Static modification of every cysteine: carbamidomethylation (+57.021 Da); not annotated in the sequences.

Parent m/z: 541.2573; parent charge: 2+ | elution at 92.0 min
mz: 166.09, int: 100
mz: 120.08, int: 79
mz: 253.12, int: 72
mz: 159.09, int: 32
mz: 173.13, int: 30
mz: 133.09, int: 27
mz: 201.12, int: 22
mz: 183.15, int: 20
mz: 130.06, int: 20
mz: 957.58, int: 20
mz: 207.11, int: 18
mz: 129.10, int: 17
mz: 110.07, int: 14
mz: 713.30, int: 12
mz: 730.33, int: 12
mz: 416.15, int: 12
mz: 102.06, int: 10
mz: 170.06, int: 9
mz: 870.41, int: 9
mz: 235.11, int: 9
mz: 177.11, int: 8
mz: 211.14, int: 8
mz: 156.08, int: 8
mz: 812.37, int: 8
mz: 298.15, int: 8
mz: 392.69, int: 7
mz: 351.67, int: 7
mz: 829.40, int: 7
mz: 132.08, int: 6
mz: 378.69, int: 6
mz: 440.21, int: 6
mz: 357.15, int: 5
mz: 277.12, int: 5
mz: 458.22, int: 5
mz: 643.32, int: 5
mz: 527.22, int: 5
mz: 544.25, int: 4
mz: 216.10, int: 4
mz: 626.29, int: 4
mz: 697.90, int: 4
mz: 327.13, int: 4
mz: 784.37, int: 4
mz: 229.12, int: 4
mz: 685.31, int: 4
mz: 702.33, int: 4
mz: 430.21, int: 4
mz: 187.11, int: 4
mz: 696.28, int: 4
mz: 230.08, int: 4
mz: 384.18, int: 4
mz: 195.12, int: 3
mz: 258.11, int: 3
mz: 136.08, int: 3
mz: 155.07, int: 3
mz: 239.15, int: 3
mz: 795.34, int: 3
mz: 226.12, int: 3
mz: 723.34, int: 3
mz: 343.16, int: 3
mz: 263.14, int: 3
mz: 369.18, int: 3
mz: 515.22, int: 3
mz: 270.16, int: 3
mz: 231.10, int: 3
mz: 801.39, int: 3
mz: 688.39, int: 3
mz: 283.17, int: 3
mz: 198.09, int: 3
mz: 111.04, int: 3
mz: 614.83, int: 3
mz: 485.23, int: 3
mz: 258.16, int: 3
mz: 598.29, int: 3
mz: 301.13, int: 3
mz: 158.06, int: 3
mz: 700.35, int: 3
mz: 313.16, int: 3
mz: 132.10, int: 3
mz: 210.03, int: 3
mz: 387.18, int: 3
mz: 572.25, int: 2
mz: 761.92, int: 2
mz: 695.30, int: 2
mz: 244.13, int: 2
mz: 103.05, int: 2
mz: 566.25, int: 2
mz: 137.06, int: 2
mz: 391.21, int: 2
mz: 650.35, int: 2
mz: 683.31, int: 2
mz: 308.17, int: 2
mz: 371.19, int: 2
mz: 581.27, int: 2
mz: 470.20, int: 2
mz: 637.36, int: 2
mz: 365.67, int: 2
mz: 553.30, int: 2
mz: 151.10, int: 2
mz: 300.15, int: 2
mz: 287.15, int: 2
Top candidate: WKDNWVSF
Probability correct: 99%
Modified residues: none | Molecular formula: C53H68N12O13 | Theoretical neutral mass: 1080.5029 Da | Mass error: -2.6 ppm | Bonds covered: 5 of 7 | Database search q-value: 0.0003 | From protein: Fatty acid synthase (FASN, P49327) | Protein positions: 1022-1029
Matched peaks:
imm. F 120.08
imm. W 159.09
y1 166.09
int VS 187.11
int DN 230.08
y2-H2O 235.11
int KD 244.13
y2 253.12
b2-NH3 298.15
int NW 301.13
b5-NH3²⁺ 357.15
b5²⁺ 365.67
int DNW 416.15
b3 430.21
int DNWV 515.22
b4-NH3 527.22
b4 544.25
a5 702.33
b5-NH3 713.30
b5 730.33
b6-NH3 812.37
b6 829.40

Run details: Sample organism: Homo sapiens. Sample details: material: prefrontal cortex, sarkosyl-insoluble filament extract; clinical group: FTLD-TDP type C; extract: sarkosyl-insoluble, chymotrypsin digest; fraction: 1. The digest was prepared with chymotrypsin. Mass spectrometer: Q Exactive Plus. Fragmentation method: HCD.